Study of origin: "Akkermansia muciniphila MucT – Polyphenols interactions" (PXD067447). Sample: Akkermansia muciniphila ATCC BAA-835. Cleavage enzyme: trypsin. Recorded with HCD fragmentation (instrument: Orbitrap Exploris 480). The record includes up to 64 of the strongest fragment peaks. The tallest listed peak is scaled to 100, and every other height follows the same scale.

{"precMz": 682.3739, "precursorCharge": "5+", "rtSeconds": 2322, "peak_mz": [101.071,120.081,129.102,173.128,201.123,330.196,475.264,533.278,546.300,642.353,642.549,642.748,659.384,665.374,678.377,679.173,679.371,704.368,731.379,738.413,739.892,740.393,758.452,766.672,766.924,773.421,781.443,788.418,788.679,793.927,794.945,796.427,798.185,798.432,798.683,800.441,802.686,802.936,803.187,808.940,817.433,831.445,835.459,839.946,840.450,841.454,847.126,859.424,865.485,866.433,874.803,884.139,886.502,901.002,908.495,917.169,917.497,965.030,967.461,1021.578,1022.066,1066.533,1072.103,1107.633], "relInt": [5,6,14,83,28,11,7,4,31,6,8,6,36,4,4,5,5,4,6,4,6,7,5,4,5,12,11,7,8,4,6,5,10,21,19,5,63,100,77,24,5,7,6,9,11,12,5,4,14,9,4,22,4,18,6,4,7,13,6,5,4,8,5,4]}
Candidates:
- SLGSSNHANVVKATLQALASLRTSDQVLADRGK	99%
Mass error: +1.5 ppm | Bond coverage: 15 of 32 | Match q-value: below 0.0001 | Source protein: Small ribosomal subunit protein uS5 (rpsE, B2UQM7) | Measured neutral mass: 3406.833 Da
Peaks accounted for: 173.128 is a2; 659.384 is y6; 546.300 is y5; 201.123 is b2; 808.940 is y15++; 884.139 is b26+++; 901.002 is y17++; 129.102 is y1-H2O; 865.485 is y16++; 965.030 is y18++; 841.454 is b25+++; 773.421 is y14++; 781.443 is y22+++; 840.450 is b17++ isotope; 330.196 is y6++; 839.946 is b17++; 1066.533 is b11; 917.497 is b27+++ isotope; 740.393 is b15++; 475.264 is y4; 831.445 is b17-NH3++; 642.353 is y6-NH3; 967.461 is b10; 101.071 is imm(Q); 1021.578 is y19++; 1072.103 is y20++; 758.452 is y7; 886.502 is y8; 917.169 is b27+++